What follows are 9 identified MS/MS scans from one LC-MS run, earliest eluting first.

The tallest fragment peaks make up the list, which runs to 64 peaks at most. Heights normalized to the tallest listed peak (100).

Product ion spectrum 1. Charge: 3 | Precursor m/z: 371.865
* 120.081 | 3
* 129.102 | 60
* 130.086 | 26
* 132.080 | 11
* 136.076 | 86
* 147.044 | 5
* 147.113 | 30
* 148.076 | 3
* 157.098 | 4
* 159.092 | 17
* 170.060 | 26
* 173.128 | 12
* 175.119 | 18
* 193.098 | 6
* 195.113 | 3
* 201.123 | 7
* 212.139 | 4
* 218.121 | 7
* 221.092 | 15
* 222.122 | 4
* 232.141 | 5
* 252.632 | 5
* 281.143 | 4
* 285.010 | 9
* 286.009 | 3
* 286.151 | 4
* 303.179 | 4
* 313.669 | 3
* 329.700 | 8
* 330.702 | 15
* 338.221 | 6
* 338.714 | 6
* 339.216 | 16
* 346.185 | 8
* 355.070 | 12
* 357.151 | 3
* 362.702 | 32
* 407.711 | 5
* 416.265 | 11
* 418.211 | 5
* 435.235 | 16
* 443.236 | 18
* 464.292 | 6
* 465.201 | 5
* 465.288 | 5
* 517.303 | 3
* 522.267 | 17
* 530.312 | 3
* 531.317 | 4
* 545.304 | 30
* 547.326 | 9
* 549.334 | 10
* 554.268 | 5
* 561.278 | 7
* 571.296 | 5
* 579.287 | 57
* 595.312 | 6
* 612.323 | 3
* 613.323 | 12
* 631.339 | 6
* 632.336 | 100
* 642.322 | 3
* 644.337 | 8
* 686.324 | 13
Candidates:
* WLKDQPNGR (confidence 90%)
Identified fragments: 159.09 immonium W | 175.12 y1 | 222.12 y4^2 | 232.14 y2 | 286.15 y5^2 | 346.19 y3 | 407.71 y7^2 | 443.24 y4 | 554.27 y5-NH3 | 571.30 y5 | 686.32 y6

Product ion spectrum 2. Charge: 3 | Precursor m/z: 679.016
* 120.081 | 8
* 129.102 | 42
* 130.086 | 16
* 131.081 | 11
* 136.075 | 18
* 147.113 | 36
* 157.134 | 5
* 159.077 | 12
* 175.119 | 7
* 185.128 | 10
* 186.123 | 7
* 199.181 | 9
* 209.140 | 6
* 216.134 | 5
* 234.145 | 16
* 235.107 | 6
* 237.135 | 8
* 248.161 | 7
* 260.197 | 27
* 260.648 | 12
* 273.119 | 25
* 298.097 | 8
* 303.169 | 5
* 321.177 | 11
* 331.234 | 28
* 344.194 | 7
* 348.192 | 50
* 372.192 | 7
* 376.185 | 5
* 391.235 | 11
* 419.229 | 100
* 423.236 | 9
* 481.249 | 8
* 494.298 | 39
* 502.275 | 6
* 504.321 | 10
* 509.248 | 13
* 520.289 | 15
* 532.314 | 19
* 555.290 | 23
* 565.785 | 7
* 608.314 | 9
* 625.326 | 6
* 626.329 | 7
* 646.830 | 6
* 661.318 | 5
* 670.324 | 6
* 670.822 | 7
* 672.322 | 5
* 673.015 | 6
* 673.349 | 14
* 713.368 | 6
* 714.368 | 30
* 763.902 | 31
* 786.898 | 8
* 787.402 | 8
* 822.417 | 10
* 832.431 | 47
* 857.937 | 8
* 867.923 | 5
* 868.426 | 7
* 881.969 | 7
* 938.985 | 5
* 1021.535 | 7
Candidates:
* SANVHVYSRPGVSAFAASSK (confidence 99%)
Identified fragments: 120.08 immonium F | 129.10 y1-H2O | 130.09 y1-NH3 | 131.08 a2 | 136.08 immonium Y | 147.11 y1 | 159.08 b2 | 209.14 internal VH-CO | 216.13 y2-H2O | 234.15 y2 | 237.14 internal VH | 273.12 b3 | 303.17 y3-H2O | 321.18 y3 | 344.19 a4 | 372.19 b4 | 376.19 y8-NH3^2 | 481.25 a5 | 509.25 b5 | 608.31 b6 | 625.33 b12-H2O^2 | 626.33 y18^3 | 673.02 p-H2O^3 | 673.35 p-H2O^3 isotope | 713.37 b14^2 | 714.37 y14^2 | 763.90 y15^2 | 786.90 b15^2 | 787.40 b15^2 isotope | 822.42 b16^2 | 832.43 y16^2 | 857.94 b17^2 | 881.97 y17^2 | 938.99 y18^2 | 1021.54 y11

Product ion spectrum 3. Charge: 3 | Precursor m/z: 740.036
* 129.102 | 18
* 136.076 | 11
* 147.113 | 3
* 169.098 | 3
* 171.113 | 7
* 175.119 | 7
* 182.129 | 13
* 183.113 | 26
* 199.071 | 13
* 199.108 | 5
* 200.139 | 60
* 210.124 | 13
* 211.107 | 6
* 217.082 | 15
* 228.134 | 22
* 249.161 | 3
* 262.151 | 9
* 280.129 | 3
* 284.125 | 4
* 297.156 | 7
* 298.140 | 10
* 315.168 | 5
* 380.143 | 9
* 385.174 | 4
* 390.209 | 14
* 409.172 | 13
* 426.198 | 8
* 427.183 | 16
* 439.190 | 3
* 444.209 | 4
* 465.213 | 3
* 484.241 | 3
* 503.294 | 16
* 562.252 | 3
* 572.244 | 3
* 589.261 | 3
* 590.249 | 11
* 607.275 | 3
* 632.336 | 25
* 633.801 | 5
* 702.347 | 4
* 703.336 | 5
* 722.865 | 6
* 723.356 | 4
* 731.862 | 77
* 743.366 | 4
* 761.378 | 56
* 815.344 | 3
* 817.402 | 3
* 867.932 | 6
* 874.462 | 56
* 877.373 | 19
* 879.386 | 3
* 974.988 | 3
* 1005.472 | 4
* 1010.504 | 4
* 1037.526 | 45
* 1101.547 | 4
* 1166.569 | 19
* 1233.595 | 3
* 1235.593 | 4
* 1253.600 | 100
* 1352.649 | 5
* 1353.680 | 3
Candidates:
* TPADVTTLSVEVKPEADC(cam)TGK (confidence 90%)
Identified fragments: 129.10 y1-H2O | 147.11 y1 | 171.11 a2 | 199.11 b2 | 385.17 b4 | 439.19 y8^2 | 465.21 y4 | 484.24 b5 | 817.40 y15^2 | 867.93 y16^2 | 877.37 y8 | 974.99 y18^2 | 1005.47 y9 | 1010.50 y19^2 | 1233.60 y11
Probably mixed in: QVSEYLEEIQSR, 2+, precursor 740.87. Ions: 175.12 y1 | 228.13 b2 | 262.15 y2 | 315.17 b3 | 390.21 y3 | 444.21 b4 | 503.29 y4 | 607.28 b5 | 632.34 y5 | 761.38 y6 | 874.46 y7 | 1037.53 y8 | 1166.57 y9 | 1253.60 y10

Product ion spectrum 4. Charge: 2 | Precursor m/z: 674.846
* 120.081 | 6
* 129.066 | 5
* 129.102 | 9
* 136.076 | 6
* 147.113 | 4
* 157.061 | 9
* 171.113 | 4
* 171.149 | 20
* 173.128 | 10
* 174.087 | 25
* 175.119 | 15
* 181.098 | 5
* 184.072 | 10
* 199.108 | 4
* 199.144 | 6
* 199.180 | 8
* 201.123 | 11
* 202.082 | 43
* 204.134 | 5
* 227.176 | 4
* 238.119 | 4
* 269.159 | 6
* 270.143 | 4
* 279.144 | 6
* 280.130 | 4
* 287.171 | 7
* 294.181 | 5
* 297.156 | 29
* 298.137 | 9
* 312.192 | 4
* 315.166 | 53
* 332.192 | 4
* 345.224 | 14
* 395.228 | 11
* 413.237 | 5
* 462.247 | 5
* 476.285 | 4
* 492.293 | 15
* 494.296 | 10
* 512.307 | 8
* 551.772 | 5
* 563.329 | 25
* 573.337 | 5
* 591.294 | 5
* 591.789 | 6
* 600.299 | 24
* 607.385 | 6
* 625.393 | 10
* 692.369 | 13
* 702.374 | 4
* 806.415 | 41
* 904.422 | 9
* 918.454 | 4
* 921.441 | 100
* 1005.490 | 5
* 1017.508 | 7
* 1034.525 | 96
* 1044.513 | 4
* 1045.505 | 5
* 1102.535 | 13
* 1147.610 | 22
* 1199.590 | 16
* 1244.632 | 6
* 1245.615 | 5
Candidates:
* NSLLDNEAFGLR (confidence 99%)
Identified fragments: 120.08 immonium F | 171.11 internal GL | 173.13 internal SL-CO | 174.09 a2 | 175.12 y1 | 184.07 b2-H2O | 199.18 internal LL-CO | 201.12 internal SL | 202.08 b2 | 227.18 internal LL | 287.17 a3 | 297.16 b3-H2O | 298.14 b3-NH3 | 315.17 b3 | 345.22 y3 | 492.29 y4 | 563.33 y5 | 692.37 y6 | 806.42 y7 | 904.42 y8-NH3 | 921.44 y8 | 1017.51 y9-NH3 | 1034.53 y9 | 1147.61 y10
Probably mixed in: VVPTLTVLPPSSEELQQGK, 3+, precursor 674.71. Ions: 147.11 y1 | 199.14 b2 | 204.13 y2 | 332.19 y3 | 573.34 y5 | 702.37 y6 | 918.45 y8 | 1005.49 y9 | 1102.54 y10 | 1199.59 y11

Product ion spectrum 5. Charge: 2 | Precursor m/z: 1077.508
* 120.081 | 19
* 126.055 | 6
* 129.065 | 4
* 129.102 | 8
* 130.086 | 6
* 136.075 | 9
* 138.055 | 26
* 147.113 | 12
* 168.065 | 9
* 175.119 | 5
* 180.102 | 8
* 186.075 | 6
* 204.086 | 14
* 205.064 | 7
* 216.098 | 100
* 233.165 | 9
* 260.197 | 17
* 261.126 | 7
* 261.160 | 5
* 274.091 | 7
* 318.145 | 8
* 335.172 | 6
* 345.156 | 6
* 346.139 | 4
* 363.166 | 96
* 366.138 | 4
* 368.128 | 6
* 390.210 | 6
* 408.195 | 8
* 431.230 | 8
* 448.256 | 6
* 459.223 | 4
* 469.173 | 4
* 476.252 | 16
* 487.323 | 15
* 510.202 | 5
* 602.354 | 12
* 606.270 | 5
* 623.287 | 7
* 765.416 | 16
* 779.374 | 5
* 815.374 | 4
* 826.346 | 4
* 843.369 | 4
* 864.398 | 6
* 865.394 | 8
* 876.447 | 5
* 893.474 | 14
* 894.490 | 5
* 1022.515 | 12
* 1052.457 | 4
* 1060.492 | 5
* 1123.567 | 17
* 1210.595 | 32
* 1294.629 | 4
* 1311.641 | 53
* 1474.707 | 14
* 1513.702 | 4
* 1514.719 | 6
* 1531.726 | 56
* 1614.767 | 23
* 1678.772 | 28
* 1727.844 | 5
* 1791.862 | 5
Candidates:
* TNFIM(ox)GYTSTEQYDNILK (confidence 99%)
Identified fragments: 120.08 immonium F | 129.10 y1-H2O | 130.09 y1-NH3 | 136.08 immonium Y | 147.11 y1 | 205.06 internal M(ox)G | 216.10 b2 | 233.17 internal FI-CO | 260.20 y2 | 261.13 internal IM(ox) | 261.16 internal FI | 335.17 a3 | 345.16 b3-H2O | 346.14 b3-NH3 | 363.17 b3 | 368.13 internal M(ox)GY | 408.20 internal FIM(ox) | 448.26 a4 | 459.22 b4-NH3 | 469.17 internal M(ox)GYT | 476.25 b4 | 487.32 y4 | 602.35 y5 | 623.29 b5 | 765.42 y6 | 779.37 b7-CH4SO | 815.37 a7 | 826.35 b7-NH3 | 843.37 b7 | 876.45 y7-NH3 | 893.47 y7 | 1022.52 y8 | 1123.57 y9 | 1210.60 y10 | 1294.63 y11-NH3 | 1311.64 y11 | 1474.71 y12 | 1513.70 y13-H2O | 1531.73 y13 | 1614.77 y14-CH4SO | 1678.77 y14 | 1727.84 y15-CH4SO | 1791.86 y15

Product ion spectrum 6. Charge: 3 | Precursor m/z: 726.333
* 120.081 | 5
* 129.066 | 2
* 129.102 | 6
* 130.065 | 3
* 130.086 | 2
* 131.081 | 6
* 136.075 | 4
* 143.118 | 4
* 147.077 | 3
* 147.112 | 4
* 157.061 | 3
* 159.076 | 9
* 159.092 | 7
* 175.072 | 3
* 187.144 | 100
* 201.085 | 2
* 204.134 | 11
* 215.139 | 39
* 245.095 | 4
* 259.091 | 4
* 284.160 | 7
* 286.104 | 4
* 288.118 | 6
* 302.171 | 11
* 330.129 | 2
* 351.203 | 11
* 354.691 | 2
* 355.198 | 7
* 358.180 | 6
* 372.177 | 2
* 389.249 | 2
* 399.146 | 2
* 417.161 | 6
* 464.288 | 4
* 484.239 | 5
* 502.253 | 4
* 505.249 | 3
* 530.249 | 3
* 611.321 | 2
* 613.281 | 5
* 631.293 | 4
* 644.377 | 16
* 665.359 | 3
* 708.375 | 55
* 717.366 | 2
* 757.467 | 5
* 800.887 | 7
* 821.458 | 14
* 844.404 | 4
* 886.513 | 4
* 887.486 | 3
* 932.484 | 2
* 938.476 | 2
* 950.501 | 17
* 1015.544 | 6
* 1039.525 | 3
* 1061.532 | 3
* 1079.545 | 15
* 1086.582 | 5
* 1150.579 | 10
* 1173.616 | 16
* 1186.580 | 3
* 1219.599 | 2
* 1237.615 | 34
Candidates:
* SSEWSPSTEFTC(cam)LFEGKGK (confidence 90%)
Identified fragments: 120.08 immonium F | 129.10 y1-H2O | 130.09 y1-NH3 | 147.08 a2 | 147.11 y1 | 157.06 b2-H2O | 159.09 immonium W | 175.07 b2 | 204.13 y2 | 286.10 b3-H2O | 389.25 y4 | 665.36 y6 | 800.89 y14^2 | 844.40 y15^2 | 938.48 y8 | 1039.53 y9 | 1186.58 y10

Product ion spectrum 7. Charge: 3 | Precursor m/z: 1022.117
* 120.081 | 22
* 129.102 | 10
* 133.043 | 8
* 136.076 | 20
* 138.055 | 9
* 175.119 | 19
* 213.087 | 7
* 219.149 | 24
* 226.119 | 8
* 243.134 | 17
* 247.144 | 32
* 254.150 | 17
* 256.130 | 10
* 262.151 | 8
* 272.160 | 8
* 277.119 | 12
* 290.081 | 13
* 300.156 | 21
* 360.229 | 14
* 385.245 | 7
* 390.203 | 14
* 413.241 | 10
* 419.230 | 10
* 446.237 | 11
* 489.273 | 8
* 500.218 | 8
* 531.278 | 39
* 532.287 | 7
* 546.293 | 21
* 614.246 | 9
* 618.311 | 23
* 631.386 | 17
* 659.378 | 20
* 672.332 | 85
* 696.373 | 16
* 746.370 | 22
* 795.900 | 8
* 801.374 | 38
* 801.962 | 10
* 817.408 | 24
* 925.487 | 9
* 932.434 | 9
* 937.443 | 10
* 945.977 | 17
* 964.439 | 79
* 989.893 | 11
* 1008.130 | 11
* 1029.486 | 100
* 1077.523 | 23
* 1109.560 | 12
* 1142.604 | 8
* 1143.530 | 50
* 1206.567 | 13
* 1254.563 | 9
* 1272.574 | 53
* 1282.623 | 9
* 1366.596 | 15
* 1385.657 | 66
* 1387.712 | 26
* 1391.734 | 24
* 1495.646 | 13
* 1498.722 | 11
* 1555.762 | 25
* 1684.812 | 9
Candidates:
* ASLFYSPTNDADTSVEC(cam)EIYEPEAAER (confidence 90%)
Identified fragments: 120.08 immonium F | 133.04 immonium C(cam) | 136.08 immonium Y | 175.12 y1 | 254.15 b3-H2O | 272.16 b3 | 419.23 b4 | 446.24 y4 | 614.25 internal PTNDAD | 672.33 y6 | 801.37 y7 | 964.44 y8 | 1077.52 y9 | 1206.57 y10 | 1366.60 y11 | 1495.65 y12
Probably mixed in: FVLEGILENPDAGASPDATK, 2+, precursor 1022.52. Ions: 247.14 b2 | 360.23 b3 | 489.27 b4 | 531.28 y5 | 546.29 b5 | 618.31 y6 | 659.38 b6 | 746.37 y8 | 817.41 y9 | 932.43 y10 | 1029.49 y11 | 1143.53 y12 | 1272.57 y13 | 1385.66 y14 | 1555.76 y16 | 1684.81 y17

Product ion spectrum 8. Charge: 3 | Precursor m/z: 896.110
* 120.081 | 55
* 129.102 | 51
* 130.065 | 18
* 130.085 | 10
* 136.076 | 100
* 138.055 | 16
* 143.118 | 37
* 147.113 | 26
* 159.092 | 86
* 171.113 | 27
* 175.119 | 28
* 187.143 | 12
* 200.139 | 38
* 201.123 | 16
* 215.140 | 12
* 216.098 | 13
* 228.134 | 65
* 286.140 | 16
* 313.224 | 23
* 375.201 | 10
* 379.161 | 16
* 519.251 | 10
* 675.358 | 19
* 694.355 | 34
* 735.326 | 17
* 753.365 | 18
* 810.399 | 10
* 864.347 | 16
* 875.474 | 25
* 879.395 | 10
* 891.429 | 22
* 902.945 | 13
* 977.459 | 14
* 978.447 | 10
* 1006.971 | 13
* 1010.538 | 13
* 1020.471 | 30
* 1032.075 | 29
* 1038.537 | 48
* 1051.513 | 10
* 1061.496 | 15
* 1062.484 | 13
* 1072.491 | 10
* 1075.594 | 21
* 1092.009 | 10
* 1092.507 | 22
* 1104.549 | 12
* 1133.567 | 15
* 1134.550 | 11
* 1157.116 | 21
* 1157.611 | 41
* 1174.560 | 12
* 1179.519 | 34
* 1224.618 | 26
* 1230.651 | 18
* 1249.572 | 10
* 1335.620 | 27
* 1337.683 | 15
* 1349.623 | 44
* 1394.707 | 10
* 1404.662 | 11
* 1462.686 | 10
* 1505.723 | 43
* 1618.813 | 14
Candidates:
* RIGGLYTNYWIGLSDIESEGEWK (confidence 90%)
Identified fragments: 129.10 y1-H2O | 130.09 y1-NH3 | 136.08 immonium Y | 147.11 y1 | 159.09 immonium W | 228.13 internal IGG | 379.16 internal YTN | 519.25 y4 | 735.33 y6 | 875.47 b8 | 977.46 y8 | 1010.54 a9 | 1038.54 b9 | 1104.55 b20-NH3^2 | 1179.52 y10 | 1224.62 b10 | 1337.68 b11 | 1349.62 y12 | 1394.71 b12 | 1462.69 y13

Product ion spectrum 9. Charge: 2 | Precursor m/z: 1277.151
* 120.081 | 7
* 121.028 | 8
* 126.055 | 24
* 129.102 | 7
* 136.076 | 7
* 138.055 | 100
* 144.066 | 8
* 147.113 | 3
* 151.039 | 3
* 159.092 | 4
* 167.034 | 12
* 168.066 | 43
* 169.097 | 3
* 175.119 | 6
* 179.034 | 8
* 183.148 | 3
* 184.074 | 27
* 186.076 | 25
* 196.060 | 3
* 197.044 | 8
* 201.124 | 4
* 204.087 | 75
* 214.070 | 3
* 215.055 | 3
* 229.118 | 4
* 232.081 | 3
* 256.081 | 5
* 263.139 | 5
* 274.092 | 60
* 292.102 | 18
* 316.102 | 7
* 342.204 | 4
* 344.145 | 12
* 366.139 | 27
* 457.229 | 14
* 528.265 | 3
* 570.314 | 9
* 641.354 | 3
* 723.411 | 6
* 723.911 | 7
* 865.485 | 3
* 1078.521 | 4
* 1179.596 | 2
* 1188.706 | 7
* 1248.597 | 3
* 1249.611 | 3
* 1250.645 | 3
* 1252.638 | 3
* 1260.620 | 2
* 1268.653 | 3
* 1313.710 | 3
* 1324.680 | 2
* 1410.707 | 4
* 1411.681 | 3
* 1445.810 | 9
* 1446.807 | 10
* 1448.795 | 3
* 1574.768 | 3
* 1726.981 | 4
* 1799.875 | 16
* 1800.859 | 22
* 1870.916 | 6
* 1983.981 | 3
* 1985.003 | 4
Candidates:
* DIDLIIAPEYSAGNMFETLTLAR (confidence 90%)
Identified fragments: 120.08 immonium F | 136.08 immonium Y | 175.12 y1 | 201.12 a2 | 229.12 b2 | 344.15 b3 | 457.23 b4 | 570.31 b5 | 1252.64 y11 | 1410.71 y13 | 1799.88 y16 | 1870.92 y17 | 1983.98 y18

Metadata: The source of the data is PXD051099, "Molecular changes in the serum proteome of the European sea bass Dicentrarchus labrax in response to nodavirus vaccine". Source species: Dicentrarchus labrax. Conditions of this sample: material: blood serum. The sample was digested using trypsin. MS instrument: Orbitrap Exploris 480.